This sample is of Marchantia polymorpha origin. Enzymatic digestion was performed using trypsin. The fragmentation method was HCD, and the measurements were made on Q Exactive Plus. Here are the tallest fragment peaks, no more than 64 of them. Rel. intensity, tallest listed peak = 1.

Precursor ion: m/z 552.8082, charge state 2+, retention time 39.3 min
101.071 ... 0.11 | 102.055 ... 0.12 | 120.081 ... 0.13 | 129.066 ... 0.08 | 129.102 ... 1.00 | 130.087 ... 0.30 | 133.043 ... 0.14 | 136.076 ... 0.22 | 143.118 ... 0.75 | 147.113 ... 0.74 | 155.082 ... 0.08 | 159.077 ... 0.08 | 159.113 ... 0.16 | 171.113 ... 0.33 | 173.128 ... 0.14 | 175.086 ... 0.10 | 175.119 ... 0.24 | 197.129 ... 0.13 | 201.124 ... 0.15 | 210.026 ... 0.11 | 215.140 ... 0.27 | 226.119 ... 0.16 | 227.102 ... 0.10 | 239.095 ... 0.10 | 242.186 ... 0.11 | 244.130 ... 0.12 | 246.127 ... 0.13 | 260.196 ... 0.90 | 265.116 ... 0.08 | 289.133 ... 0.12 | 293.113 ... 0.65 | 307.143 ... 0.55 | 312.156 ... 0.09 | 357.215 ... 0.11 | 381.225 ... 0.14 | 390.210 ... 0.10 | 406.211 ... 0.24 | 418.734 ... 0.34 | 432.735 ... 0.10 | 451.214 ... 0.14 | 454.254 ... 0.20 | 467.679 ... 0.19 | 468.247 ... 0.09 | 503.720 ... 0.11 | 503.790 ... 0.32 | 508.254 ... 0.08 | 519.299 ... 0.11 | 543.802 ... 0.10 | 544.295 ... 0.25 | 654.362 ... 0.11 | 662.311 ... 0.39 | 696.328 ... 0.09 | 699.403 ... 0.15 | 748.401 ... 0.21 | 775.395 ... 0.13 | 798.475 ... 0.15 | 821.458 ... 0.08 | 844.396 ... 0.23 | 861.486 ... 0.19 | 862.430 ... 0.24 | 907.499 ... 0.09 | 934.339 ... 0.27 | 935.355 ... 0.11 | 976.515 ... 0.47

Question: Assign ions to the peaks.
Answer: 147.113 (y1+ +K), 307.143 (y2+ +C[Carbamidomethyl]), 406.211 (y3+ +V), 519.299 (y4+ +I), 748.401 (y6+ +TQ), 861.486 (y7+ +L), 976.515 (y8+ +D), 244.130 (b2+ +KD), 357.215 (b3+ +L), 699.403 (b6+ +TQI), 798.475 (b7+ +V), 129.102 (y1-H2O+), 130.087 (y1-NH3+), 289.133 (y2-H2O+), 226.119 (b2-H2O+), 227.102 (b2-NH3+), 543.802 (prec-H2O++), 544.295 (prec-NH3++), 101.071 (imm. Q), 133.043 (imm. C(cam))

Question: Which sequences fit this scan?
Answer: KDLTQIVC[Carbamidomethyl]K (confidence 0.99)

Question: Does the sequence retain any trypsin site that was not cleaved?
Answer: It contains 1, located after K1.

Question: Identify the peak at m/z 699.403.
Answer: It is b6+ at m/z 699.403: the first 6 residues (KDLTQI), charge 1+.

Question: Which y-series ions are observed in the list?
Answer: y1, y2, y3, y4, y6, y7 and y8.

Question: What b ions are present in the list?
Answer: b2, b3, b6 and b7.